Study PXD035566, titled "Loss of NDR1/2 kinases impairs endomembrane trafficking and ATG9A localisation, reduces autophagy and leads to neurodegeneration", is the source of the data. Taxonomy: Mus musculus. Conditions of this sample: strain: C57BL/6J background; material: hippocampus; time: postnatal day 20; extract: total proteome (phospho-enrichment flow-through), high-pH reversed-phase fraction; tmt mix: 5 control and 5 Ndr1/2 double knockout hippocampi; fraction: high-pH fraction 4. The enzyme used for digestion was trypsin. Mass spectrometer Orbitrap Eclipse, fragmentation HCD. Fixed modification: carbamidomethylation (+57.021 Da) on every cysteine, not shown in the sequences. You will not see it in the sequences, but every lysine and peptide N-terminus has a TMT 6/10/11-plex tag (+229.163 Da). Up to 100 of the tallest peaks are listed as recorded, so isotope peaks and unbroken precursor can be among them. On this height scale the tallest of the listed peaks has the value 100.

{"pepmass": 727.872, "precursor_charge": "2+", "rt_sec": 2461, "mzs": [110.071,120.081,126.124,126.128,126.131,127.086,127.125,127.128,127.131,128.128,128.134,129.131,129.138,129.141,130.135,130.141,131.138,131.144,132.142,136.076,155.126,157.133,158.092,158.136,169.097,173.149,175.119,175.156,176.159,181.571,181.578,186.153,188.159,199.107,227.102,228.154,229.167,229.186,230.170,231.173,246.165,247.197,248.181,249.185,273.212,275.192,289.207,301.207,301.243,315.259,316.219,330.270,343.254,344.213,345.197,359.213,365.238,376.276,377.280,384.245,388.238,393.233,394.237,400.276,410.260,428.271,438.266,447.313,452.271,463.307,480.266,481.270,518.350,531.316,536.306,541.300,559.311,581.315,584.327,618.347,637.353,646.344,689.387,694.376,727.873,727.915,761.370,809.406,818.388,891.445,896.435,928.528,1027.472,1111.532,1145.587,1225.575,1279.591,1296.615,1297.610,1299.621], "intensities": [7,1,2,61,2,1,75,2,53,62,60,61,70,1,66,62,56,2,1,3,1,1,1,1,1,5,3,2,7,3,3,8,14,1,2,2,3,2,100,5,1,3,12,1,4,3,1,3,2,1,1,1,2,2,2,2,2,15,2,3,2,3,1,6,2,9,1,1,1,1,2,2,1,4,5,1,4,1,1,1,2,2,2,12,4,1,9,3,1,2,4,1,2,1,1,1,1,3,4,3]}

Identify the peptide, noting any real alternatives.
PTMSDGTCK 99%

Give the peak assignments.
126.124 → reporter ion
126.128 → reporter ion
126.131 → reporter ion
127.125 → reporter ion
127.128 → reporter ion
127.131 → reporter ion
128.128 → reporter ion
128.134 → reporter ion
129.131 → reporter ion
129.138 → reporter ion
129.141 → reporter ion
130.135 → reporter ion
130.141 → reporter ion
131.138 → reporter ion
131.144 → reporter ion
132.142 → reporter ion M+1
230.170 → cleaved tag
231.173 → cleaved tag M+1
376.276 → y1
377.280 → y1 M+1
400.276 → a2
410.260 → b2-H2O
428.271 → b2
531.316 → a3
536.306 → y2
541.300 → b3-H2O
559.311 → b3
618.347 → a4
637.353 → y3
646.344 → b4
694.376 → y4
727.873 → precursor^2+
761.370 → b5
809.406 → y5
818.388 → b6
896.435 → y6
1027.472 → y7

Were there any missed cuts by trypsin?
Zero missed sites.